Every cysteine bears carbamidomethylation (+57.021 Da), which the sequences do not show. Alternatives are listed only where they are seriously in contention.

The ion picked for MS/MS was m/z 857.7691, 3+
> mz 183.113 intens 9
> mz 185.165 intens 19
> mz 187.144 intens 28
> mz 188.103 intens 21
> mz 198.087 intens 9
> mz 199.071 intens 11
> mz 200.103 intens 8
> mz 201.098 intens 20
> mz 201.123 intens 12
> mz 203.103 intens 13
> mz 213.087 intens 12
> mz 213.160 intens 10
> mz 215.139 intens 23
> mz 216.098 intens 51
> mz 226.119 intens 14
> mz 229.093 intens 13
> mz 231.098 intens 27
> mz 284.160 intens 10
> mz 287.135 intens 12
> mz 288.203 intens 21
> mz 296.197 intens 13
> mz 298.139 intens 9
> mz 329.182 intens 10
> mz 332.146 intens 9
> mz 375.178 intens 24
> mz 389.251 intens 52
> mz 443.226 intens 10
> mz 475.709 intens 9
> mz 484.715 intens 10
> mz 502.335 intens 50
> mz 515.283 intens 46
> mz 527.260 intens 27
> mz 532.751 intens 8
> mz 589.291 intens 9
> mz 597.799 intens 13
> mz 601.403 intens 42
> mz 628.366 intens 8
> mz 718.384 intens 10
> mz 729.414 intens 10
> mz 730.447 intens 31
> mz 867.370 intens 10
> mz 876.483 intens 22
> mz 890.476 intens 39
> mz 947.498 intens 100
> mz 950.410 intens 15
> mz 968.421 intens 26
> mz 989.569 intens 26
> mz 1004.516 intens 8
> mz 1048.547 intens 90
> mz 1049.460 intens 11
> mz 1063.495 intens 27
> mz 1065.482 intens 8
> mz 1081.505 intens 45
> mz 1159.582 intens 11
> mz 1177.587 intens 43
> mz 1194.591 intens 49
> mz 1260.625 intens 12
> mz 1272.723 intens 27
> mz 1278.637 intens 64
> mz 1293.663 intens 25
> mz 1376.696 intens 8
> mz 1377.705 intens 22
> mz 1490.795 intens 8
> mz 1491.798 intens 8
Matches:
1. NTAQWEHTILVTETGCEVLTLR 99%
Modifications: only the fixed ones; Calculated mass: 2570.2799 Da; Intensity explained: 73%; Taxon: Aliivibrio salmonicida; Precursor neutral mass: 2570.285 Da
Assigned peaks:
183.11 internal-VT-H2O
185.17 internal-LV-CO
188.10 a2
198.09 b2-H2O
199.07 b2-NH3
200.10 internal-AQ
201.12 internal-VT
203.10 internal-TE-CO
213.09 internal-TE-H2O
213.16 internal-LV
216.10 b2
231.10 internal-TE
287.14 b3
288.20 y2
332.15 internal-TET
389.25 y3
475.71 b8-H2O^2+
484.72 b8^2+
502.34 y4
597.80 b10^2+
601.40 y5
730.45 y6
867.37 b7
890.48 y7
947.50 y8
950.41 b8-H2O
968.42 b8
1048.55 y9
1063.50 b9-H2O
1081.51 b9
1159.58 y10-H2O
1177.59 y10
1194.59 b10
1260.63 y11-H2O
1278.64 y11
1293.66 b11
1376.70 b12-H2O
1377.71 y12
1490.80 y13
1491.80 y13 13C
Probable co-eluting peptide: TLNNPSVIFTLPAEAK/2 at m/z 857.97, with b2 215.14, b3 329.18, b4 443.23, y5 515.28, y6 628.37, y7 729.41, y8 876.48, y9 989.57, y12 1272.72

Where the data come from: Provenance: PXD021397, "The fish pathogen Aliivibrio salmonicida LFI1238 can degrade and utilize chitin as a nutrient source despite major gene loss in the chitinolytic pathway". Species sampled: Aliivibrio salmonicida LFI1238. Cultures in minimal medium with 1% beta-chitin harvested at mid-exponential phase; supernatant, pellet and chitin-bound fractions; BugBuster lysis, TCA precipitation, short SDS-gel cleanup, in-gel trypsin digestion, C18 ZipTip; label-free LC-MS/MS on Q Exactive. The proteins underwent trypsin digestion. The instrument was Q Exactive, and the fragmentation method was HCD.